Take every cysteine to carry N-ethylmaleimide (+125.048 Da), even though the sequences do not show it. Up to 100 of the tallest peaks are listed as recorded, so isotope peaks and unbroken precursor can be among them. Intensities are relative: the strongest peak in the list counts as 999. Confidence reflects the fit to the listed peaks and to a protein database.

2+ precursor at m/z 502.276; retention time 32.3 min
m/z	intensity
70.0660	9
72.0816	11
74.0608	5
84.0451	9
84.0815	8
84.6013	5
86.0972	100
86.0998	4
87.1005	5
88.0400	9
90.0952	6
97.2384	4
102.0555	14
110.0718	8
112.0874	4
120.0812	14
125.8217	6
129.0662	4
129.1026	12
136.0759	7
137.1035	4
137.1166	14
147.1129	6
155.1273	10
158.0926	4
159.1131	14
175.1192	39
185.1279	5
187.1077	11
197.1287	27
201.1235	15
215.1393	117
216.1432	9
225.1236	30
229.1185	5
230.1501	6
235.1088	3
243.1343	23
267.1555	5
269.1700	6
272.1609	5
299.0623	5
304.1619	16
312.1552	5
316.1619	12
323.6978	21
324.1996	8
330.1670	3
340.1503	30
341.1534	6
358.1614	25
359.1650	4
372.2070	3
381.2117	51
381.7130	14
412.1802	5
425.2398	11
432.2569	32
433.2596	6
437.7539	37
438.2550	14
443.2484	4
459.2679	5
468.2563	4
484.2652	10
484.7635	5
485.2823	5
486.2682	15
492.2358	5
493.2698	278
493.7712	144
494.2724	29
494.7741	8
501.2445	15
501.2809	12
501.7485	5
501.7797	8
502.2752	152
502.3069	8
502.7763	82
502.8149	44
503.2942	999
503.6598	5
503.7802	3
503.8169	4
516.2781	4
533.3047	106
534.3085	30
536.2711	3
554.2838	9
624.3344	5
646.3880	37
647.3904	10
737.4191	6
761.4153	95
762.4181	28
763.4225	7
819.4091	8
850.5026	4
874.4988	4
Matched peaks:
175.1192 y1 +R
304.1619 y2 +E
432.2569 y3 +K
533.3047 y4 +T
267.1555 y4++
646.3880 y5 +I
323.6978 y5++
761.4153 y6 +D
381.2117 y6++
874.4988 y7 +L
437.7539 y7++
243.1343 b2 +EL
358.1614 b3 +D
158.0926 y1-NH3
516.2781 y4-NH3
372.2070 y6-H2O++
225.1236 b2-H2O
340.1503 b3-H2O
554.2838 b5-H2O
102.0555 a1
215.1393 a2
330.1670 a3
493.2698 prec-H2O++
502.2752 prec++
201.1235 int(LD-CO)
229.1185 int(LD)
230.1501 int(TK)
443.2484 int(LDIT)
74.0608 immonium T
84.0451 immonium E-H2O
84.0815 immonium K-NH3
86.0972 immonium L/I
88.0400 immonium D
112.0874 immonium R-NH3
87.1005 immonium L/I 13C
216.1432 a2 13C
324.1996 y5++ 13C
341.1534 b3-H2O 13C
359.1650 b3 13C
381.7130 y6++ 13C
433.2596 y3 13C
438.2550 y7++ 13C
493.7712 prec-H2O++ 13C
494.2724 prec-H2O++ 13C2
494.7741 prec-H2O++ 13C3
502.7763 prec++ 13C
534.3085 y4 13C
647.3904 y5 13C
762.4181 y6 13C
763.4225 y6 13C2
Suggested sequence: ELDITKER (0.99)
Mods: none
Molecular formula: C42H74N12O16
Matched intensity: 55%
Measured neutral mass: 1002.537 Da
Residues the ladder does not order: none

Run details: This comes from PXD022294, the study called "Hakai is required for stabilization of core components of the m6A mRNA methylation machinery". The sample was sourced from Drosophila melanogaster. Sample details: strain: S2R+; material: cells; silac mix: Hakai knockdown (heavy) vs lacZ control knockdown (light), forward. Peptides were produced with trypsin as the protease. Instrument and fragmentation method: Q Exactive Plus, HCD.